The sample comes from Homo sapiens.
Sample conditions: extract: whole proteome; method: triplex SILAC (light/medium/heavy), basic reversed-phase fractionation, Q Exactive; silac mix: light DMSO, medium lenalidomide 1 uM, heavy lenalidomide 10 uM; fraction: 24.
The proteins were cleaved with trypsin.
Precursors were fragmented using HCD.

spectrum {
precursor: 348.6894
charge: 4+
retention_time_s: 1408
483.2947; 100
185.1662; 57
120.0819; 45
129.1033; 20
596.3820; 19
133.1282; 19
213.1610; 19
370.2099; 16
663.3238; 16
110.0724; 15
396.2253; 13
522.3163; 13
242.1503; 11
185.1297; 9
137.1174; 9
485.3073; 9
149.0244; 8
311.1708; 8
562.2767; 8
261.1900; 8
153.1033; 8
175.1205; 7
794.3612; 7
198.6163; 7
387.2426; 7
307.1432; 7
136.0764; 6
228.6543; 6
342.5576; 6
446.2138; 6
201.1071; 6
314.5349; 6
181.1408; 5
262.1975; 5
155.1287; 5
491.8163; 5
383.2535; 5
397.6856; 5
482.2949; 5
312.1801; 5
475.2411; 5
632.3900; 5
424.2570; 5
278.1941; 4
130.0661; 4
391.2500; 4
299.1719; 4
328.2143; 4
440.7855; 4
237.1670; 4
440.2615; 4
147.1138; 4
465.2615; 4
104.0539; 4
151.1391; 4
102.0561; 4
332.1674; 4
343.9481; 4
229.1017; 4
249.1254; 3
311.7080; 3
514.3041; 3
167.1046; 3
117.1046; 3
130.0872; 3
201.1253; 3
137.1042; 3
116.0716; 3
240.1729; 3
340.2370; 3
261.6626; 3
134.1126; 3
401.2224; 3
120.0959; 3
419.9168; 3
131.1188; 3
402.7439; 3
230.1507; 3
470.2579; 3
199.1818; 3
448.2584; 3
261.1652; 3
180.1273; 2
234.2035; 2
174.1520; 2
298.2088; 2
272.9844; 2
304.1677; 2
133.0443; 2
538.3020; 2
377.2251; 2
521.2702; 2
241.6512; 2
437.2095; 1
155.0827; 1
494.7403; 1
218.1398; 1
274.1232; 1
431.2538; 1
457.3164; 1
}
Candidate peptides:
* KKFPPMTSYHR (99%)
Elemental formula: C64H98N18O15S; Mass error: +7.5 ppm; Matched intensity: 23%; Bond coverage: 9 of 10; Order not fixed by the main ion series: none
Fragment matches:
120.0819	imm(F)
129.1033	b2^2+
663.3238	y5
110.0724	imm(H)
562.2767	y4
175.1205	y1
794.3612	y6
387.2426	b3-NH3
136.0764	imm(Y)
446.2138	y7^2+
397.6856	y6^2+
312.1801	y2
475.2411	y3
104.0539	imm(M)
332.1674	y5^2+
240.1729	b2-NH3
120.0959	b2-H2O^2+
437.2095	y7-H2O^2+
494.7403	y8^2+